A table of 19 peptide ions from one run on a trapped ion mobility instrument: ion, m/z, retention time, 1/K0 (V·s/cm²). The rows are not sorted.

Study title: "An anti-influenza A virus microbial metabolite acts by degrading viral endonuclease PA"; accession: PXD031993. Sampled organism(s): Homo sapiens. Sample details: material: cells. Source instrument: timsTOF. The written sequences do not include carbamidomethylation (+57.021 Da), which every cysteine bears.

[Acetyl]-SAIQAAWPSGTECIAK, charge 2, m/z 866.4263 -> 1/K0 1.126, RT 64.0 min
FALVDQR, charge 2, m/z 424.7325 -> 1/K0 0.802, RT 30.4 min
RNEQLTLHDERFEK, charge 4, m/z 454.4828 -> 1/K0 0.760, RT 16.8 min
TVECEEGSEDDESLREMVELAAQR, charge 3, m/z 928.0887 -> 1/K0 1.128, RT 64.9 min
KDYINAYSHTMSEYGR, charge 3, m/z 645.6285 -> 1/K0 0.884, RT 31.5 min
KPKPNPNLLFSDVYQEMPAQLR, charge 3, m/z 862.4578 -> 1/K0 0.996, RT 68.1 min
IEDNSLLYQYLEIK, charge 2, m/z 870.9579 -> 1/K0 1.121, RT 78.4 min
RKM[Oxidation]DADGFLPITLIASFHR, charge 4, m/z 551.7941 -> 1/K0 0.866, RT 74.8 min
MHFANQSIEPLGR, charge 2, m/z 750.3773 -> 1/K0 1.024, RT 37.2 min
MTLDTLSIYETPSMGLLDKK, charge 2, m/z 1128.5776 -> 1/K0 1.342, RT 75.2 min
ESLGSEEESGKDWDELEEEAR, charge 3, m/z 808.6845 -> 1/K0 0.957, RT 44.8 min
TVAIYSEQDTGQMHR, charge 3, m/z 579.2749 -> 1/K0 0.858, RT 23.2 min
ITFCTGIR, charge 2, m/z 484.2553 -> 1/K0 0.825, RT 37.7 min
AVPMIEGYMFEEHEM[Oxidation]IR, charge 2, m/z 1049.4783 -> 1/K0 1.258, RT 63.1 min
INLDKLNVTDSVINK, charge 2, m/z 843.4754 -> 1/K0 1.139, RT 49.9 min
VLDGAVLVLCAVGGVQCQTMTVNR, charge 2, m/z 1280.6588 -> 1/K0 1.351, RT 83.2 min
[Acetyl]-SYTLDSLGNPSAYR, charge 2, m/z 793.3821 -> 1/K0 1.071, RT 64.2 min
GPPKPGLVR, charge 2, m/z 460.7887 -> 1/K0 0.832, RT 11.7 min
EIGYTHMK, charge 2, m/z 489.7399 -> 1/K0 0.860, RT 12.2 min